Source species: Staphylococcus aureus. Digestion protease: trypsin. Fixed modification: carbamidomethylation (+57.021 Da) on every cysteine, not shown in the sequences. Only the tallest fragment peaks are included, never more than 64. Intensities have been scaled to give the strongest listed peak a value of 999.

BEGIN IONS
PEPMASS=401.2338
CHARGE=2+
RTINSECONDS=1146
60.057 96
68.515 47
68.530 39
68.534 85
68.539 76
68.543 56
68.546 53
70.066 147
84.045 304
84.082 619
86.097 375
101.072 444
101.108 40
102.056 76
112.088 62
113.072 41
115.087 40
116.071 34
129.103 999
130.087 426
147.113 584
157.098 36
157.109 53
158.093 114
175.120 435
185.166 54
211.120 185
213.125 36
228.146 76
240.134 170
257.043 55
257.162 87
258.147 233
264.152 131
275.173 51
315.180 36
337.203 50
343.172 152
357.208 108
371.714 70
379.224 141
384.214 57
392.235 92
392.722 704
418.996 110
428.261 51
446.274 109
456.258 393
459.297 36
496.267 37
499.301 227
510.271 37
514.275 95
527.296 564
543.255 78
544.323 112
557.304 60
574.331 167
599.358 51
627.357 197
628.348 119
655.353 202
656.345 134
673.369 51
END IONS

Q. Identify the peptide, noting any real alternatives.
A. RGELAQK, probable

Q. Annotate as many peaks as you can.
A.
E-H2O immonium: 84.045
K-NH3 immonium: 84.082
L/I immonium: 86.097
Q immonium: 101.072
K immonium: 101.108
E immonium: 102.056
R-NH3 immonium: 112.088
y1-H2O: 129.103
y1-NH3: 130.087
y1: 147.113
y2-H2O: 257.162
y2-NH3: 258.147
b5++: 264.152
y2: 275.173
a3: 315.180
b3: 343.172
precursor-NH3++: 392.722
a4: 428.261
b4: 456.258
y4: 459.297
a5: 499.301
b5-NH3: 510.271
b5: 527.296
a6: 627.357
b6: 655.353

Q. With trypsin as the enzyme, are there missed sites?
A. The missed-cleavage count is 1, with no cut after R1.

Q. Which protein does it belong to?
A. Bifunctional 3-deoxy-7-phosphoheptulonate synthase/chorismate mutase (TMSFP482_16460, A0A5S9I5T4), residues 26 to 32; the same sequence is also encoded elsewhere (other genes: 6).

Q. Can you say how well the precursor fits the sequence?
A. Compared with the calculated m/z (401.2325), the error amounts to +3.2 ppm.